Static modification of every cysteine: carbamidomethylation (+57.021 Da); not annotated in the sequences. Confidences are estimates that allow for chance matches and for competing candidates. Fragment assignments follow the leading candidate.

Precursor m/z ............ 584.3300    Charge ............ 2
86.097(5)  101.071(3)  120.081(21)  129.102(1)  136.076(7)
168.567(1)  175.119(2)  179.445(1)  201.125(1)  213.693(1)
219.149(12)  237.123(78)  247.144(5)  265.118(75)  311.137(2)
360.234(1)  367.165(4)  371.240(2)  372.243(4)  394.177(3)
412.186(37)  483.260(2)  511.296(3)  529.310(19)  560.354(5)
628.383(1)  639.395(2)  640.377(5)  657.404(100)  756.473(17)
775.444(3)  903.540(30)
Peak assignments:
360.234	y3 +GRK
560.354	y5 +SL
657.404	y6 +P
756.473	y7 +V
903.540	y8 +F
265.118	b2 +TY
412.186	b3 +F
129.102	y1-H2O
639.395	y6-H2O
640.377	y6-NH3
394.177	b3-H2O
237.123	a2
201.125	int. SL
219.149	int. FV-CO
247.144	int. FV
311.137	int. YF
511.296	int. PSLGR
86.097	Imm-L/I
120.081	Imm-F
136.076	Imm-Y
Peptide call: TYFVPSLGRK [99%]
Monoisotopic mass: 1166.6448 Da; Explained intensity: 90%; Cleavages seen: 5 of 9; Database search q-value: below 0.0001; From protein: 50S ribosomal protein L28 (rpmB, A0ACD4B566); Precursor neutral mass: 1166.645 Da

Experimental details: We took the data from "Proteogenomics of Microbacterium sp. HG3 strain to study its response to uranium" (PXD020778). Material from Microbacterium sp. was analysed. Experimental condition: strain: HG3. The proteins were cleaved with trypsin. Spectrometer: Q Exactive HF.